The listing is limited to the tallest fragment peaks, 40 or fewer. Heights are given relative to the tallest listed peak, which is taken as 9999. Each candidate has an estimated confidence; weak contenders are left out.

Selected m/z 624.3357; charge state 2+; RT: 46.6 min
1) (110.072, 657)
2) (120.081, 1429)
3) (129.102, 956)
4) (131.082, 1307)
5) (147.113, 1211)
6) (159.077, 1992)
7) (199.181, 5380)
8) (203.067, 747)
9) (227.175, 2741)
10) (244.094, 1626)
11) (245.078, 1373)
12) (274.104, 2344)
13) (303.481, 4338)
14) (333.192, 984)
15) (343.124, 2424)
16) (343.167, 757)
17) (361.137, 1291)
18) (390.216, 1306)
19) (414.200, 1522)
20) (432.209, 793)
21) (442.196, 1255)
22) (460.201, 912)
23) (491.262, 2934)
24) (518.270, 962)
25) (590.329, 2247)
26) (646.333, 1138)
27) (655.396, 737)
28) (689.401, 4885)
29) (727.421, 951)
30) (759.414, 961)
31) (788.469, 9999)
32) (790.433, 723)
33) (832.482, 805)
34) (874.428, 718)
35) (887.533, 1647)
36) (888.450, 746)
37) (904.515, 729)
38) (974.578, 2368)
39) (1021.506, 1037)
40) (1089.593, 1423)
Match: TGDSVVVVTGWK
Estimated confidence: 0.99
Modified residues: none; Formula: C56H90N14O18; Calculated monoisotopic mass: 1246.6558 Da; Precursor mass error: +0.9 ppm; Intensity explained: 59%; Bond coverage: 10 of 11; Neutral mass: 1246.657 Da; Order not fixed by the main ion series: T1-G2
Labelled peaks: 147.113 y1 | 333.192 y2 | 390.216 y3 | 491.262 y4 | 590.329 y5 | 689.401 y6 | 788.469 y7 | 887.533 y8 | 974.578 y9 | 1089.593 y10 | 159.077 b2 | 274.104 b3 | 361.137 b4 | 460.201 b5 | 129.102 y1-18 | 343.124 b4-18 | 442.196 b5-18 | 131.082 a2 | 432.209 a5 | 203.067 int. DS

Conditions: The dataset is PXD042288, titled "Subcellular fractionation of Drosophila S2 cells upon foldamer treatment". Sample: Drosophila melanogaster. Experimental condition: material: cultured cells; medium: Schneider's Drosophila medium; time: 48 h. Proteolysis was carried out with trypsin. The spectra come from Q Exactive HF, and fragmentation was by HCD.